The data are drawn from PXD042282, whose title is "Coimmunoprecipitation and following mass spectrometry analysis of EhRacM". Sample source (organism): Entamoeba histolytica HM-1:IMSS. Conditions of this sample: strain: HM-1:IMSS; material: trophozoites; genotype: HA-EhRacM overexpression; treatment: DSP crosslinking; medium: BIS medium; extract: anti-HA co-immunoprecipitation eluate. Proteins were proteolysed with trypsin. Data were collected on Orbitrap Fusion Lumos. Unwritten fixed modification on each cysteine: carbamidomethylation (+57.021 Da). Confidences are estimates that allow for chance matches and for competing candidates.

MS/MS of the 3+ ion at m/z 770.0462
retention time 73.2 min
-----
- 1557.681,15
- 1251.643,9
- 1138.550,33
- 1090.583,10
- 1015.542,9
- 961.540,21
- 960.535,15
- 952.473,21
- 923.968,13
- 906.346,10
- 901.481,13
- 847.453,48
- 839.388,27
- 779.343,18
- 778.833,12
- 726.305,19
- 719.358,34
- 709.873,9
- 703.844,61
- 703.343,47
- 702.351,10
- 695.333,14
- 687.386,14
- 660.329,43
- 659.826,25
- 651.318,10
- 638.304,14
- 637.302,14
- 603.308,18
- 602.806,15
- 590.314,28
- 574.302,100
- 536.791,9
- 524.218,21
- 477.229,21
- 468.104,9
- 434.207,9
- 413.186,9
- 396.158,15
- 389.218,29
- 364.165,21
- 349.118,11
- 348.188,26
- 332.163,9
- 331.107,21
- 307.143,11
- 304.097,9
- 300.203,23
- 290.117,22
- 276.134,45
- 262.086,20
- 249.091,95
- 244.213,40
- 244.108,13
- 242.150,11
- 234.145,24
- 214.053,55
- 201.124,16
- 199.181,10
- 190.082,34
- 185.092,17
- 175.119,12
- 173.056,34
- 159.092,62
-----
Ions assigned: [(307.143, "y2"), (364.165, "y3"), (574.302, "y5"), (687.386, "y6"), (901.481, "y8"), (709.873, "y12++"), (923.968, "y16++"), (262.086, "b3"), (349.118, "b4"), (290.117, "y2-NH3"), (331.107, "b4-H2O")]
Top hit: GGM(+15.99)SIEEGLKEM(+15.99)LDVIPLGCK
Confidence: 0.90
Other candidates: nothing close
Mods: oxidation on M3 and oxidation on M12; Formula: C97H166N24O34S3; Intensity explained: 17%; Cleavages seen: 9 of 20; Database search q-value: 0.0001; Protein match: Actin-related protein 2/3 complex subunit 5 (EHI_103440, B1N2Q5); Location: 27-47; Taxon: Entamoeba histolytica; Measured neutral mass: 2307.117 Da
Looks chimeric with: AAM(+15.99)IWIIGEYSDR/2 at m/z 770.88, with y1 175.119, y6 726.305, y7 839.388, y8 952.473, y9 1138.550, y10 1251.643